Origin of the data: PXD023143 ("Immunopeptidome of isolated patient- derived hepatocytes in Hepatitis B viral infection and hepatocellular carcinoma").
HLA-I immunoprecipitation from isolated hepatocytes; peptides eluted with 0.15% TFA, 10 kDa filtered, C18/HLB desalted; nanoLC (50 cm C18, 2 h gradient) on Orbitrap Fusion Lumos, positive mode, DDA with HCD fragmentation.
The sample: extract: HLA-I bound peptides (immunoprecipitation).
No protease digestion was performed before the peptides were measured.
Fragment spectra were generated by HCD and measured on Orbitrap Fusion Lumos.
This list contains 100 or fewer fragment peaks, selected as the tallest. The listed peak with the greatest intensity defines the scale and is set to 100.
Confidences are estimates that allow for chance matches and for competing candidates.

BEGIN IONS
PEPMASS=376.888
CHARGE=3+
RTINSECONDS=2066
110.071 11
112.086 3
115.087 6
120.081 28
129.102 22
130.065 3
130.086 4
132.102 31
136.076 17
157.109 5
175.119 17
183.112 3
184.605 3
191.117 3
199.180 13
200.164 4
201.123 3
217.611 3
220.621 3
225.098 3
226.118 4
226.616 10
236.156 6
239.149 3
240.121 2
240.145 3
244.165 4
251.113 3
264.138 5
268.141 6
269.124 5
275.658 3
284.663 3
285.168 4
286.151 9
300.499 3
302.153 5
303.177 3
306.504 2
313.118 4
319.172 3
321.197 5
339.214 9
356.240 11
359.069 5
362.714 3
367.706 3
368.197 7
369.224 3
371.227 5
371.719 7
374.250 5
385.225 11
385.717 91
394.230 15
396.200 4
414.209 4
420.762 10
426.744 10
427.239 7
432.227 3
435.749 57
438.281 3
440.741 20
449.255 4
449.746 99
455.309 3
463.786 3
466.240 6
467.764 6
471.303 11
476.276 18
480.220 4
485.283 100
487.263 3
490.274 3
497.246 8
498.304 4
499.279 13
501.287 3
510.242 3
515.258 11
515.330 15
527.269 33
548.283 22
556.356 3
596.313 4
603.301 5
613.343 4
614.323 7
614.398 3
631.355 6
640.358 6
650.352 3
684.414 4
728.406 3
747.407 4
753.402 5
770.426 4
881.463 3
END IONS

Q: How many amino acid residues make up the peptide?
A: The peptide is 9 residues long.

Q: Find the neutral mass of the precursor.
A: Taking the proton mass 1.00728 off the m/z and then multiplying by 3 gives 1127.642 Da.

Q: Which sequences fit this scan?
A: ERQTVRQVL (confidence 99%)

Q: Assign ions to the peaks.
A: imm. R-NH3 = 112.09, y1 = 132.10, b2-H2O = 268.14, b2-NH3 = 269.12, b2 = 286.15, b6²⁺ = 385.72, b3-H2O = 396.20, b3 = 414.21, b7-H2O²⁺ = 440.74, b7²⁺ = 449.75, int(RQTV) = 485.28, a4 = 487.26, b8-H2O²⁺ = 490.27, b4-H2O = 497.25, y4-NH3 = 498.30, b8²⁺ = 499.28, b4 = 515.26, y4 = 515.33, b5-H2O = 596.31, b5 = 614.32, y5 = 614.40, b6-NH3 = 753.40, b6 = 770.43, b7-NH3 = 881.46

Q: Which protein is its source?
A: Ras-associated and pleckstrin homology domains-containing protein 1 (RAPH1, Q70E73), residues 289 to 297.